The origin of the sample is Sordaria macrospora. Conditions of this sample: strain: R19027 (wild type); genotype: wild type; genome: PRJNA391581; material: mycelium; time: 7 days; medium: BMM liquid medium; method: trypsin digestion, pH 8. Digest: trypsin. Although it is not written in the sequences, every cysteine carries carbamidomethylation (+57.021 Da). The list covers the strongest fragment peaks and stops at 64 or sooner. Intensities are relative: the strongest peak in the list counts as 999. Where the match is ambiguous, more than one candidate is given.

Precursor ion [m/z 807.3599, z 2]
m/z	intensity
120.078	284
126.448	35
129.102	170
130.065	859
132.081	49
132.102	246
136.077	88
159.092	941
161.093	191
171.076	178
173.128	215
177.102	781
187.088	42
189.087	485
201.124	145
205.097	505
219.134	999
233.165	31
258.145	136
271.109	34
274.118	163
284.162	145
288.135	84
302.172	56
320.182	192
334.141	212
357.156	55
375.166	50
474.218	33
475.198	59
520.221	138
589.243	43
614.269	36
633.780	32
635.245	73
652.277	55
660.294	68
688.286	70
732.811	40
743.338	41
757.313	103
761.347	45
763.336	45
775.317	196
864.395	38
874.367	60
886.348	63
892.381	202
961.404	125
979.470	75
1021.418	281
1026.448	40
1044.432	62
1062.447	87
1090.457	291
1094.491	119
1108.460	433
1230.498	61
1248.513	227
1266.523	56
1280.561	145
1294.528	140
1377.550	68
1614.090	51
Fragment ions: y1 = 132.102, y2 = 219.134, y3 = 320.182, y8 = 979.470, y9 = 1094.491, y10 = 1280.561, b2 = 205.097, b3 = 334.141, b4 = 520.221, b5 = 635.245, b6 = 763.336, b7 = 892.381, b8 = 1021.418, b9 = 1108.460, b10 = 1294.528, y2-H2O = 201.124, y3-H2O = 302.172, b2-H2O = 187.088, b7-H2O = 874.367, b9-H2O = 1090.457, b11-H2O = 1377.550, b12-H2O²⁺ = 732.811, a2 = 177.102, internal TS-CO = 161.093, internal TS-H2O = 171.076, internal TS = 189.087, internal KE = 258.145, internal SW = 274.118, internal WT = 288.135, internal SWT-H2O = 357.156, internal SWT = 375.166, internal KEES = 474.218, imm F = 120.078, imm W = 159.092
Putative IDs:
#1 GFEWDKEESWTSL (99%)
Elemental formula: C74H100N16O25
Mass error: +0.4 ppm
Matched intensity: 71%
Bond coverage: 11 of 12
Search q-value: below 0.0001
Species: Sordaria macrospora
Precursor neutral mass: 1612.705 Da
Specificity: one end was not made by the enzyme